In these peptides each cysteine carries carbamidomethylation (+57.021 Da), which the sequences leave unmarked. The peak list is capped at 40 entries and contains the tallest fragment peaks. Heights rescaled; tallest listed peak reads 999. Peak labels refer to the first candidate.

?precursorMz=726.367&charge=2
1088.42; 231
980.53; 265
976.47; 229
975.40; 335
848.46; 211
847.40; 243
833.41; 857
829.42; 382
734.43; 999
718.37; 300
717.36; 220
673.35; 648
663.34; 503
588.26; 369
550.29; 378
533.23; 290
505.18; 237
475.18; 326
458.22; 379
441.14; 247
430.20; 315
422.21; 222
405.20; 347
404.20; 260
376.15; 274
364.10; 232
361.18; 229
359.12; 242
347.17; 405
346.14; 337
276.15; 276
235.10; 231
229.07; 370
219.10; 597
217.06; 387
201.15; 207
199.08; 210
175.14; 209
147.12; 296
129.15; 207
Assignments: 147.12: y1, 347.17: y3, 475.18: y4, 588.26: y5, 717.36: y6, 359.12: y6++, 975.40: y8, 235.10: b2, 364.10: b3, 458.22: y4-NH3, 217.06: b2-H2O, 346.14: b3-H2O, 1088.42: y9 or b9-NH3, 976.47: y8 isotope
Best match: FSEIEEELQSLK (0.99)
Modified residues: none; Monoisotopic mass: 1450.7191 Da; Explained intensity: 31%; Bonds covered: 8 of 11; Protein: Uncharacterized protein (Tery_3566, Q10YM4); Position in protein: 130-141; Order not fixed by the main ion series: F1-S2, S10-L11

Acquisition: The sample was obtained from Trichodesmium erythraeum IMS101. Sample details: strain: IMS101. Protease: trypsin. The experiment used Orbitrap Fusion as its mass spectrometer. Fragments were measured at unit resolution, so match them within 0.5 m/z.